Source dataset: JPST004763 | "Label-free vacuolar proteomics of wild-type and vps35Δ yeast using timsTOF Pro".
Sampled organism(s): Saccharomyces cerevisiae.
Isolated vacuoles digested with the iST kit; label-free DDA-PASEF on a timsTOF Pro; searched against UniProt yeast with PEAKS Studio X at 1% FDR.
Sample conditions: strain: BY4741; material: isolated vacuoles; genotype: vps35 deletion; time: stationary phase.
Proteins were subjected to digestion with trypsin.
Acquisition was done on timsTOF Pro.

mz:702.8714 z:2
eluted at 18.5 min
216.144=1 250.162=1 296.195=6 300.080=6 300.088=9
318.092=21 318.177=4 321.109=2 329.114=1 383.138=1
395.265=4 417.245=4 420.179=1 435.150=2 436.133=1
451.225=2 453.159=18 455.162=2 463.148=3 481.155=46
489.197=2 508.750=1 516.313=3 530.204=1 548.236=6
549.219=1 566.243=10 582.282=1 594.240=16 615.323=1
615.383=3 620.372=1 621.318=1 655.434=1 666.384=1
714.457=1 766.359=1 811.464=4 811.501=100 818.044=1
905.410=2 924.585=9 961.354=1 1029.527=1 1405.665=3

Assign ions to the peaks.
296.195 = int. PVV; 300.080 = b3-H2O; 318.092 = b3; 318.177 = y3; 395.265 = int. PVVV; 417.245 = y4; 453.159 = a4; 463.148 = b4-H2O; 481.155 = b4; 516.313 = y5; 566.243 = a5; 594.240 = b5; 615.383 = y6; 811.501 = y8; 924.585 = y9

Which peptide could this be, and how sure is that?
DSDYIPVVVVGNK, 99%

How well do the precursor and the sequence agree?
Computed m/z 702.8721, giving -1.0 ppm error.

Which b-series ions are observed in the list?
b3, b4 and b5.